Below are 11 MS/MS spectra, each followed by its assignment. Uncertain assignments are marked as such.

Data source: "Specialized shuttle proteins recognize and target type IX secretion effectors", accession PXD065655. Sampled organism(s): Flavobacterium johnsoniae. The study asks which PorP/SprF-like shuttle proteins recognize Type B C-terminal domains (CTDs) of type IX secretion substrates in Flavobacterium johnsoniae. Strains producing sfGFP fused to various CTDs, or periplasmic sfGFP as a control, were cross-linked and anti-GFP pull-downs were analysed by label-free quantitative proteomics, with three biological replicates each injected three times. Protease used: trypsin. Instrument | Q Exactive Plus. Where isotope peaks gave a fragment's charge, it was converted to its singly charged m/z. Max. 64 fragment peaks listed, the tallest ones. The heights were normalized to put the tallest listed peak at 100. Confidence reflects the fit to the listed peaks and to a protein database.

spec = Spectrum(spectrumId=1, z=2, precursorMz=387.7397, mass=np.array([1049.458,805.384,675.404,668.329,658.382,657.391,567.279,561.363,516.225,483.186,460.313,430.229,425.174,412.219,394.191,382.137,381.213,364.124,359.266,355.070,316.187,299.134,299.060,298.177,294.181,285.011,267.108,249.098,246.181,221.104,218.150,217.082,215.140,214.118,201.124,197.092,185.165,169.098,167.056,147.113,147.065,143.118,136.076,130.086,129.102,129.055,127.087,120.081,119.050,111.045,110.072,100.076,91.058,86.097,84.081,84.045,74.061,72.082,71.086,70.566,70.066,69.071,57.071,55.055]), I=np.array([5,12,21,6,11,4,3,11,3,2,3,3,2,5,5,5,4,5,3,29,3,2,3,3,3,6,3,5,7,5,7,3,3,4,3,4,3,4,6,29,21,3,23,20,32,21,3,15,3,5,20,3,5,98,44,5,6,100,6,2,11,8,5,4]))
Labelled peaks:
m/z 72.082: V immonium
m/z 74.061: T immonium
m/z 84.081: K-NH3 immonium
m/z 86.097: L/I immonium
m/z 129.102: y1-H2O
m/z 130.086: y1-NH3
m/z 147.113: y1
m/z 197.092: b2-NH3
m/z 214.118: b2
m/z 215.140: int(TL)
m/z 246.181: y2
m/z 298.177: int(TTL-H2O)
m/z 316.187: int(TTL)
m/z 359.266: y3
m/z 430.229: int(NTTL)
m/z 460.313: y4
m/z 561.363: y5
m/z 657.391: y6-H2O
m/z 658.382: y6-NH3
m/z 675.404: y6
Interpretation: VNTTLVK (prob. 0.98)
Precursor mass error: +0.2 ppm | Share of listed intensity explained: 58% | Order not fixed by the main ion series: none

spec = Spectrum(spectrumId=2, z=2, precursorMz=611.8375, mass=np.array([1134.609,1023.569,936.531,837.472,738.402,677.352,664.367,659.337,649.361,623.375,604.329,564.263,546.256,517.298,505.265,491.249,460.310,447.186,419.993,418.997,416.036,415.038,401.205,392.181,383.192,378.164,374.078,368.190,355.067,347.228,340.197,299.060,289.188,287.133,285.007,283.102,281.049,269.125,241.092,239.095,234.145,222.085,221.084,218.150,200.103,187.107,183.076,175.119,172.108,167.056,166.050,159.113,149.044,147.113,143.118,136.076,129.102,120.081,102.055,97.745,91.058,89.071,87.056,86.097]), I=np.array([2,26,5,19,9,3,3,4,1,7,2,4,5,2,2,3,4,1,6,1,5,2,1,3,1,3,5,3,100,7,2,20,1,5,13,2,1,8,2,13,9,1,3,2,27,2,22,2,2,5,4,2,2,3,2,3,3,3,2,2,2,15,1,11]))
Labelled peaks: nothing assigned
Interpretation: unassigned

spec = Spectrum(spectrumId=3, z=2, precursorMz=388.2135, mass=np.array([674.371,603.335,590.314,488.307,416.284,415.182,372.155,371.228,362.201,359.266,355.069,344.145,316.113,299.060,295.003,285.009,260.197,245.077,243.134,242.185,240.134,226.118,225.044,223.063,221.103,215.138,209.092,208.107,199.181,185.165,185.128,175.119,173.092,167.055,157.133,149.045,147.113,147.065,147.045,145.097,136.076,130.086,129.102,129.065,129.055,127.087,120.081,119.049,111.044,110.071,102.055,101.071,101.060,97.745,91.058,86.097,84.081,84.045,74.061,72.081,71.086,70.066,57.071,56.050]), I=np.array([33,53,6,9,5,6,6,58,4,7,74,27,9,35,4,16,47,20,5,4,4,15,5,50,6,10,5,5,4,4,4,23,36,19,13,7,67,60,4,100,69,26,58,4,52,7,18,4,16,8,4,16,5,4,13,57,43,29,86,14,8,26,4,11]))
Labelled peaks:
m/z 72.081: V immonium
m/z 74.061: a1
m/z 84.045: E-H2O immonium
m/z 84.081: K-NH3 immonium
m/z 86.097: L/I immonium
m/z 102.055: E immonium
m/z 129.102: y1-H2O
m/z 130.086: y1-NH3
m/z 145.097: a2
m/z 147.113: y1
m/z 173.092: b2
m/z 242.185: y2-H2O
m/z 260.197: y2
m/z 316.113: int(ADE)
m/z 344.145: int(DEV)
m/z 359.266: y3
m/z 415.182: int(ADEV)
m/z 488.307: y4
m/z 603.335: y5
m/z 674.371: y6
Interpretation: TADEVLK (prob. 0.95)
Precursor mass error: +0.1 ppm | Share of listed intensity explained: 49% | Order not fixed by the main ion series: none

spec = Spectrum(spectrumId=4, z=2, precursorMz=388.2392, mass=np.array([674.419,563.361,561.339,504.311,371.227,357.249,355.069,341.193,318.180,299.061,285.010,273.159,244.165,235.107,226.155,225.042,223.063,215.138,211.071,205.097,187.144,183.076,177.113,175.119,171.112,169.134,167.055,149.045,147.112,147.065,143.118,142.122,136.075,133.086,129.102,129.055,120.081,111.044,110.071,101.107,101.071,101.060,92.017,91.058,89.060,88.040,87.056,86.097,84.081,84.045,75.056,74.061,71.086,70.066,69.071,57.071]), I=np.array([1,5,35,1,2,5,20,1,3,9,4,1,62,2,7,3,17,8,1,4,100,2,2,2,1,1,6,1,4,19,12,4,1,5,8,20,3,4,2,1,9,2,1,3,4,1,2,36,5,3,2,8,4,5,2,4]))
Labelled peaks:
m/z 70.066: P immonium
m/z 74.061: a1
m/z 84.081: K-NH3 immonium
m/z 86.097: L/I immonium
m/z 101.107: K immonium
m/z 120.081: F immonium
m/z 129.102: y1-H2O
m/z 143.118: int(IG-CO)
m/z 147.112: y1
m/z 171.112: int(IG)
m/z 187.144: a2
m/z 205.097: int(GF)
m/z 215.138: b2
m/z 226.155: y2-H2O
m/z 244.165: y2
m/z 318.180: int(IGF)
m/z 357.249: y3
m/z 561.339: y5
m/z 674.419: y6
Interpretation: TIGFLPK (prob. 0.90)
Precursor mass error: -0.2 ppm | Share of listed intensity explained: 64% | Order not fixed by the main ion series: G3-F4

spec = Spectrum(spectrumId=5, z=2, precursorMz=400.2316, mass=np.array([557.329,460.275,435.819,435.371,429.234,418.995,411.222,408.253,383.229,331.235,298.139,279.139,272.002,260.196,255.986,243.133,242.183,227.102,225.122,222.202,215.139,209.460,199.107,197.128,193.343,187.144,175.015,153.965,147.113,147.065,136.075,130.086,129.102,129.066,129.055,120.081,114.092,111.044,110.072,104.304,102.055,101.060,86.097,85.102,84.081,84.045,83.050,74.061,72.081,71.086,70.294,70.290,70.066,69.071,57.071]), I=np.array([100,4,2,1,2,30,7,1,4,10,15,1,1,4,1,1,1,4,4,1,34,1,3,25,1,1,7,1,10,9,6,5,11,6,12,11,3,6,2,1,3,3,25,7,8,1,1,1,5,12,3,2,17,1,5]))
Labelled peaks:
m/z 70.066: P immonium
m/z 84.045: E-H2O immonium
m/z 84.081: K-NH3 immonium
m/z 86.097: L/I immonium
m/z 102.055: a1
m/z 129.102: y1-H2O
m/z 130.086: y1-NH3
m/z 147.113: y1
m/z 199.107: int(PE-CO)
m/z 215.139: a2
m/z 225.122: b2-H2O
m/z 227.102: int(PE)
m/z 243.133: b2
m/z 260.196: y2
m/z 298.139: int(PEA)
m/z 331.235: y3
m/z 411.222: int(IPEA)
m/z 460.275: y4
m/z 557.329: y5
Interpretation: EIPEALK (prob. 0.80)

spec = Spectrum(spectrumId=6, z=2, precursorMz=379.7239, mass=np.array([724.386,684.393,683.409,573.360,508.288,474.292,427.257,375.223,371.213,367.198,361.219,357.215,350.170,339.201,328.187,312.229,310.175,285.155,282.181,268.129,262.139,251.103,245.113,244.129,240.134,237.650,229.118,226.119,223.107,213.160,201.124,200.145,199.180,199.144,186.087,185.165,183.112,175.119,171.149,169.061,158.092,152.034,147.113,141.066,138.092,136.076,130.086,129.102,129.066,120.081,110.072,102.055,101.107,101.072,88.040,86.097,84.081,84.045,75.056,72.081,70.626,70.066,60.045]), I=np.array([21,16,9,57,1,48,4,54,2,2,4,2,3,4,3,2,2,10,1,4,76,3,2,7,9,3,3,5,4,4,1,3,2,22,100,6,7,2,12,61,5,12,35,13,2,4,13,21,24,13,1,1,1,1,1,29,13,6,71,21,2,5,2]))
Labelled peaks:
m/z 72.081: V immonium
m/z 84.045: Q-NH3 immonium
m/z 84.081: K-NH3 immonium
m/z 86.097: L/I immonium
m/z 88.040: D immonium
m/z 101.072: Q immonium
m/z 101.107: K immonium
m/z 129.102: y1-H2O
m/z 130.086: y1-NH3
m/z 147.113: y1
m/z 158.092: a2
m/z 169.061: b2-NH3
m/z 171.149: int(VV-CO)
m/z 185.165: int(VI-CO)
m/z 186.087: b2
m/z 199.144: int(VV)
m/z 201.124: int(ID-CO)
m/z 213.160: int(VI)
m/z 229.118: int(ID)
m/z 237.650: y4++
m/z 244.129: y2-H2O
m/z 245.113: y2-NH3
m/z 262.139: y2
m/z 268.129: b3-NH3
m/z 285.155: b3
m/z 312.229: int(VVI)
m/z 328.187: int(VID)
m/z 357.215: y3-H2O
m/z 367.198: b4-NH3
m/z 371.213: prec-NH3++
m/z 375.223: y3
m/z 427.257: int(VVID)
m/z 474.292: y4
m/z 573.360: y5
m/z 683.409: y6-H2O
m/z 684.393: y6-NH3
Interpretation: GQVVIDK (prob. 0.85)
Precursor mass error: -0.2 ppm | Share of listed intensity explained: 75% | Order not fixed by the main ion series: G1-Q2

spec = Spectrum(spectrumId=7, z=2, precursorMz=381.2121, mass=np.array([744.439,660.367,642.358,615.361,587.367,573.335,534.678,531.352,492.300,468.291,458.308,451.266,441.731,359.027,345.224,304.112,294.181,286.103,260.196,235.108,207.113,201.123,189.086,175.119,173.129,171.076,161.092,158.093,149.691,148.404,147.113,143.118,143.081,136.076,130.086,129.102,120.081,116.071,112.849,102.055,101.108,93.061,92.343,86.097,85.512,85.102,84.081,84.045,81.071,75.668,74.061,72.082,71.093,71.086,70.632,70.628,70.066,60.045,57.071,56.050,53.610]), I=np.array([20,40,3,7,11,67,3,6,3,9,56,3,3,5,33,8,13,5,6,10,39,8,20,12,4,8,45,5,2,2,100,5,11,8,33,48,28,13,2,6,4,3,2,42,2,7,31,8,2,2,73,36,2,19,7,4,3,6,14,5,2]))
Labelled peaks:
m/z 60.045: S immonium
m/z 74.061: a1
m/z 86.097: L/I immonium
m/z 158.093: y1-NH3
m/z 161.092: a2
m/z 171.076: b2-H2O
m/z 175.119: y1
m/z 189.086: b2
m/z 286.103: b3-H2O
m/z 304.112: b3
m/z 345.224: y3
m/z 458.308: y4
m/z 573.335: y5
m/z 642.358: y6-H2O
m/z 660.367: y6
Interpretation: TSDLGLR (prob. 0.90)
Precursor mass error: +2.3 ppm | Share of listed intensity explained: 43% | Order not fixed by the main ion series: G5-L6

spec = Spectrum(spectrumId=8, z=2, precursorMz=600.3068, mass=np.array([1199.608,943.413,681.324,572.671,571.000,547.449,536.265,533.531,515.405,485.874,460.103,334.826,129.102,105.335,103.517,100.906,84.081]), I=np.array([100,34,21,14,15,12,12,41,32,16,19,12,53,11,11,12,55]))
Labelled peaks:
m/z 84.081: K-NH3 immonium
m/z 129.102: y1-H2O
m/z 536.265: y9++
m/z 681.324: y6
m/z 943.413: y8
m/z 1199.608: prec
Interpretation: KKDFGQYADK (prob. 0.90)
Precursor mass error: +0.7 ppm | Share of listed intensity explained: 59% | Order not fixed by the main ion series: D3-F4, G5-K10

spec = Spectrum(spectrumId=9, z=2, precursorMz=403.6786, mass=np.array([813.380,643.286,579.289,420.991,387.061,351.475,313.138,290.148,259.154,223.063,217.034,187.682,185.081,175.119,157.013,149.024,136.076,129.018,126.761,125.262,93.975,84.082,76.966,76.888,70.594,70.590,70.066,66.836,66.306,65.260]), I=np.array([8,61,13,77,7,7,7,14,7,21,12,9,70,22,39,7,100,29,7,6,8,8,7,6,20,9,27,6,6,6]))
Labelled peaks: nothing assigned
Interpretation: none found

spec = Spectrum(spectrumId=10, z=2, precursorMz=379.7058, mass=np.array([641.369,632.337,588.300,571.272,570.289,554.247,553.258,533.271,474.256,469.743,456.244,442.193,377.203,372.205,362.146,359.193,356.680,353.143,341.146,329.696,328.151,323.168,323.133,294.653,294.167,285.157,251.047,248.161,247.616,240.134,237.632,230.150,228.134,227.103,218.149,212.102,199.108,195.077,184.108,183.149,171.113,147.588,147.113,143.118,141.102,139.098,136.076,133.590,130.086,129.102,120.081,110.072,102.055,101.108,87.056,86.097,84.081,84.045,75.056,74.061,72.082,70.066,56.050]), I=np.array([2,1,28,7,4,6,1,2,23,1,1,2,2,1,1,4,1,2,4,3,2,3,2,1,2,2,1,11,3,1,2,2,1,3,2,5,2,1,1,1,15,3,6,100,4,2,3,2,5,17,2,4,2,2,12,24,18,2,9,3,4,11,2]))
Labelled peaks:
m/z 70.066: P immonium
m/z 74.061: T immonium
m/z 84.045: E-H2O immonium
m/z 84.081: K-NH3 immonium
m/z 86.097: L/I immonium
m/z 87.056: N immonium
m/z 101.108: K immonium
m/z 102.055: E immonium
m/z 129.102: y1-H2O
m/z 130.086: y1-NH3
m/z 143.118: a2
m/z 147.113: y1
m/z 171.113: b2
m/z 184.108: int(NP-CO)
m/z 199.108: int(PE-CO)
m/z 212.102: int(NP)
m/z 227.103: int(PE)
m/z 228.134: int(IN)
m/z 230.150: y2-H2O
m/z 237.632: y4++
m/z 248.161: y2
m/z 285.157: b3
m/z 294.653: y5++
m/z 323.133: int(NPE-H2O)
m/z 328.151: int(PET)
m/z 341.146: int(NPE)
m/z 359.193: y3-H2O
m/z 377.203: y3
m/z 442.193: int(NPET)
m/z 456.244: y4-H2O
m/z 474.256: y4
m/z 570.289: y5-H2O
m/z 571.272: y5-NH3
m/z 588.300: y5
Interpretation: GINPETK (prob. 0.75)

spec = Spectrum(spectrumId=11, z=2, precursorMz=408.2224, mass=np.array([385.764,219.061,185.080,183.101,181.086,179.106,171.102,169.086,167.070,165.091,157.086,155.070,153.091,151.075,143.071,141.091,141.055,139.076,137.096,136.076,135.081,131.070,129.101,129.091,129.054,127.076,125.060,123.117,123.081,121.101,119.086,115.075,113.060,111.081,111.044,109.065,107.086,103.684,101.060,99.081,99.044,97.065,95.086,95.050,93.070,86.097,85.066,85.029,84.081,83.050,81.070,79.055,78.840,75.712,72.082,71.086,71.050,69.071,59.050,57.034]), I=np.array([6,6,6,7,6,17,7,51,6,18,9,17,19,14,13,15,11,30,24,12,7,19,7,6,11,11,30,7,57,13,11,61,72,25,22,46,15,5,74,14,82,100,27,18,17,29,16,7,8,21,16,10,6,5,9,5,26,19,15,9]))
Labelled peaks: nothing assigned
Interpretation: no peptide assigned